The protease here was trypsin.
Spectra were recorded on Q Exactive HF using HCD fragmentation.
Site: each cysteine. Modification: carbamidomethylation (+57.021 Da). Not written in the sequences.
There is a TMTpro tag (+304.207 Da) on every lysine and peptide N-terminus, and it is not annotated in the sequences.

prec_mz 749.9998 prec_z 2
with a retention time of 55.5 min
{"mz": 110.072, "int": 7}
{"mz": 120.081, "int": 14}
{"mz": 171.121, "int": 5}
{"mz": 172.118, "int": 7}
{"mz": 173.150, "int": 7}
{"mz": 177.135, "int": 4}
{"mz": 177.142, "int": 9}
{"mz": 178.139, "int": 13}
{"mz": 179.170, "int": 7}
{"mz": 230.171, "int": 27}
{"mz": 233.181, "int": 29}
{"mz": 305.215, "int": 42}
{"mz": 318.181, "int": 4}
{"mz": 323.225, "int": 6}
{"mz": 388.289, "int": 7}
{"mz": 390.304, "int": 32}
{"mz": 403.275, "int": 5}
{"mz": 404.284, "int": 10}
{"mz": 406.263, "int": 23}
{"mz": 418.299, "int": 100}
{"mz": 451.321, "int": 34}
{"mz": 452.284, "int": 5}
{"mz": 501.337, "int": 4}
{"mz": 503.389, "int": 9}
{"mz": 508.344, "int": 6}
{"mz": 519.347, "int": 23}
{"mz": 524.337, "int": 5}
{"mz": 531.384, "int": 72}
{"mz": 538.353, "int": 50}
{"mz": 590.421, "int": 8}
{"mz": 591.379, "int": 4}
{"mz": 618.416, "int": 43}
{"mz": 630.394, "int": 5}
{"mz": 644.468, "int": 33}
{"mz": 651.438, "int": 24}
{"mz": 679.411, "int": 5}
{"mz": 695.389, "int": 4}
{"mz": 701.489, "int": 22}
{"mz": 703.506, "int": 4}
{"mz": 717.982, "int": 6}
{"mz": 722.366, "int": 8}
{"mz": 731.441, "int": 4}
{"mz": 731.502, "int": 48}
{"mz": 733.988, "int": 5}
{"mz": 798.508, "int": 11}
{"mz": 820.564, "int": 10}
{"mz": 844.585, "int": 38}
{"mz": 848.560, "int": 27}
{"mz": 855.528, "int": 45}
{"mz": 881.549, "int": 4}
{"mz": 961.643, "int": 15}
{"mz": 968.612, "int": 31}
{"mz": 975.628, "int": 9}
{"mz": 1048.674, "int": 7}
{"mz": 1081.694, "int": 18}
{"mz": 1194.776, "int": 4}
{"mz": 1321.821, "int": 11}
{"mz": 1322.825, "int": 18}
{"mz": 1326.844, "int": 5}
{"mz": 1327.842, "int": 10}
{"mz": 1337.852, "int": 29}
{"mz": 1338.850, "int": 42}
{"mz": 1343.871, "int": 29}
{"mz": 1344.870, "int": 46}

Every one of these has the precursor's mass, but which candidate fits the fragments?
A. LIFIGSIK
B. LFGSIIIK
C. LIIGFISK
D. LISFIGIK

Answer: C
Matching b and y ions: 8 for A, 4 for B, 14 for C and 7 for D.

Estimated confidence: 99%
Peak annotations: 120.081 is Imm-F; 305.215 is cleaved tag; 318.181 is int IGF; 390.304 is a_1; 418.299 is b_1; 451.321 is y_1; 503.389 is a_2; 531.384 is b_2; 538.353 is y_2; 644.468 is b_3; 651.438 is y_3; 701.489 is b_4; 798.508 is y_4; 820.564 is a_5; 848.560 is b_5; 855.528 is y_5; 961.643 is b_6; 968.612 is y_6; 1048.674 is b_7; 1081.694 is y_7